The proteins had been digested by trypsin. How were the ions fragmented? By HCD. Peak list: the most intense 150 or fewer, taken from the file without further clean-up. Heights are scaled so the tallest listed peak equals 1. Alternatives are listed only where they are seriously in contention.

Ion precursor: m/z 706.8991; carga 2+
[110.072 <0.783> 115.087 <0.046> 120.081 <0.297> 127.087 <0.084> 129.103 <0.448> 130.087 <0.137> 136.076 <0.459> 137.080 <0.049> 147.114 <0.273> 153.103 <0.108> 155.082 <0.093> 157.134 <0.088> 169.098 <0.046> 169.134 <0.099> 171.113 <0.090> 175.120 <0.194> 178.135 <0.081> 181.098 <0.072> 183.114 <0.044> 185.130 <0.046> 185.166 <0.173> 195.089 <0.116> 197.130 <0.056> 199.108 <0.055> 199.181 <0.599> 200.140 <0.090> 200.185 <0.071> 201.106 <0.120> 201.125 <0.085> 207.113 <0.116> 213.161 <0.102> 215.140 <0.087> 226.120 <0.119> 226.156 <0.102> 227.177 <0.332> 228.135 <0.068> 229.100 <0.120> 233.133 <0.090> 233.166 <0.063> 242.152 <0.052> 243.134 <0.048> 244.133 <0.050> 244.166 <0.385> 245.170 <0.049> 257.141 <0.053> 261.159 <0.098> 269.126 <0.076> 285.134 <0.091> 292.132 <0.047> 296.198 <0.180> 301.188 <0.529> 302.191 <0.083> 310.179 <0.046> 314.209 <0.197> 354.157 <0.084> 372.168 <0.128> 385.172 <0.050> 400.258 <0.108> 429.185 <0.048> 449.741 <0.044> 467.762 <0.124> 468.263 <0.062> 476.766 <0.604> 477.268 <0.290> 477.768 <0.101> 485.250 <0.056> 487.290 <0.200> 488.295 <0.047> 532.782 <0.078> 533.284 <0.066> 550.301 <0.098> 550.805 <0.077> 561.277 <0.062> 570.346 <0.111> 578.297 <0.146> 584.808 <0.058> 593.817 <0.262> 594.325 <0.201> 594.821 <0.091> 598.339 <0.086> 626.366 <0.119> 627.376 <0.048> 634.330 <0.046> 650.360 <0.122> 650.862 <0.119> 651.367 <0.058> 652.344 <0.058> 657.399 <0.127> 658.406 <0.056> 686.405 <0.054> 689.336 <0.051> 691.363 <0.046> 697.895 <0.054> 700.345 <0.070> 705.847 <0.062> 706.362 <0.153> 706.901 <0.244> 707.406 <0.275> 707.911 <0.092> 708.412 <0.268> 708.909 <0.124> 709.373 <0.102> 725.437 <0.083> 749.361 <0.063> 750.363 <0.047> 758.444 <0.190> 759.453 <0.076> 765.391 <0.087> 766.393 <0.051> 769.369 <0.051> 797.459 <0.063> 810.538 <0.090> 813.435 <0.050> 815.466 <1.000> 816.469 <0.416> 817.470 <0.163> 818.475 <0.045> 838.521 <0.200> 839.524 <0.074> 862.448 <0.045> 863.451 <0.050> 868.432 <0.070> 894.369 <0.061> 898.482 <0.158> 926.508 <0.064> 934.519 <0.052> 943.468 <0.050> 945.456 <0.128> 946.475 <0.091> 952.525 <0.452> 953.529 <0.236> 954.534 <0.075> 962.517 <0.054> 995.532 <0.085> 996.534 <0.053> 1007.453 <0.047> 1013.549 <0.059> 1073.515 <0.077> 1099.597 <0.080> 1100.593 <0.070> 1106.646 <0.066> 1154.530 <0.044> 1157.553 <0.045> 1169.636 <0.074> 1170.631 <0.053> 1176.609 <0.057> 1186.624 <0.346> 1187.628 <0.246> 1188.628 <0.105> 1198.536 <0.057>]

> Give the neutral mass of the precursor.
1411.784 Da, found by subtracting 1.00728 from the m/z and multiplying the difference by 2.

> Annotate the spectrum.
{"815.466": "y9+", "110.072": "imm H", "476.766": "y10++", "199.181": "a2+", "301.188": "y3+", "952.525": "y10+", "129.103": "y1-H2O+", "816.469": "y9+ iso1", "244.166": "y2+", "1186.624": "y12+", "227.177": "b2+", "120.081": "imm F", "477.268": "y10++ iso1", "707.406": "precursor++ iso1", "147.114": "y1+", "593.817": "y12++", "1187.628": "y12+ iso1", "706.901": "precursor++", "953.529": "y10+ iso1", "487.290": "y5+", "314.209": "b3+", "758.444": "y8+", "296.198": "b3-H2O+", "817.470": "y9+ iso2", "130.087": "y1-NH3+", "372.168": "int SFH", "657.399": "y7+", "467.762": "y10-H2O++", "650.360": "y13++", "226.120": "int SVG-H2O", "650.862": "y13++ iso1", "195.089": "int HG", "570.346": "a5+", "400.258": "y4+", "1188.628": "y12+ iso2", "226.156": "y2-H2O+", "477.768": "y10++ iso2", "550.301": "y11++", "155.082": "int GP", "707.911": "precursor++ iso2", "285.134": "int FH", "171.113": "int GI", "598.339": "b5+", "201.125": "int IS", "995.532": "b10-H2O+", "354.157": "int SFH-H2O", "127.087": "int GP-CO", "302.191": "y3+ iso1", "1099.597": "y11+", "550.805": "y11++ iso1", "759.453": "y8+ iso1", "954.534": "y10+ iso2", "1169.636": "b12+", "200.185": "a2+ iso1", "1100.593": "y11+ iso1", "926.508": "b9+", "797.459": "y9-H2O+", "468.263": "y10-H2O++ iso1", "1013.549": "b10+", "651.367": "y13++ iso2", "584.808": "y12-H2O++", "658.406": "y7+ iso1", "485.250": "int ISFH", "697.895": "precursor-H2O++", "1170.631": "b12+ iso1", "996.534": "b10-H2O+ iso1", "257.141": "int FH-CO", "934.519": "y10-H2O+", "813.435": "b8+", "244.133": "int SVG", "245.170": "y2+ iso1", "488.295": "y5+ iso1", "818.475": "y9+ iso3", "183.114": "int IS-H2O"}

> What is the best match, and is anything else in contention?
  IISFHGTGISVGPK: high, 99%

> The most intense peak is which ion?
m/z 815.466 is labelled y9+, which refers to the last 9 residues (GTGISVGPK), charge 1+.

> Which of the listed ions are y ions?
y1, y2, y3, y4, y5, y7, y8, y9, y10, y11, y12 and y13.

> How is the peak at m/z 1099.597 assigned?
m/z 1099.597 corresponds to y11+, i.e. the last 11 residues (FHGTGISVGPK), charge 1+.